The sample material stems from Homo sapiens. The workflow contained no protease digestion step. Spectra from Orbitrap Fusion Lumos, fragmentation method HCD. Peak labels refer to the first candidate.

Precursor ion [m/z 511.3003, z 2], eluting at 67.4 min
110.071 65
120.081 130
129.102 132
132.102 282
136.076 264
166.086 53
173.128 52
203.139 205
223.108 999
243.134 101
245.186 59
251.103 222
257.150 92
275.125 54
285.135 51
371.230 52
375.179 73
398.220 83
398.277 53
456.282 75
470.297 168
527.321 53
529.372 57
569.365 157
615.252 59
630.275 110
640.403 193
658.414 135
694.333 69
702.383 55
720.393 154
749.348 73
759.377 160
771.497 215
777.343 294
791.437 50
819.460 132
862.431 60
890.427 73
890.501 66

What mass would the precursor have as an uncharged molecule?
1020.586 Da. Working: subtract the proton mass 1.00728 from the m/z, then multiply by 2.

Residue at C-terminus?
Leucine or isoleucine (L/I).

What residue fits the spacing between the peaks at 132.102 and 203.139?
With a residue mass of 71.037, alanine (A) matches the gap of 71.037.

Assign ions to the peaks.
132.10 [y(1)] | 203.14 [y(2)] | 529.37 [y(5)] | 658.41 [y(6)] | 771.50 [y(7)] | 251.10 [b(2)] | 720.39 [b(6)] | 819.46 [b(7)] | 890.50 [b(8)] | 640.40 [y(6)-H2O] | 702.38 [b(6)-H2O] | 223.11 [a(2)] | 243.13 [int LE] | 371.23 [int LEK] | 398.28 [int KVVA] | 456.28 [int EKVV] | 470.30 [int LEKV] | 136.08 [imm Y]

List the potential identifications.
SYLEKVVAI (0.99)

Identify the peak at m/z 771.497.
It is y(7) at m/z 771.497: the last 7 residues (LEKVVAI), charge 1+.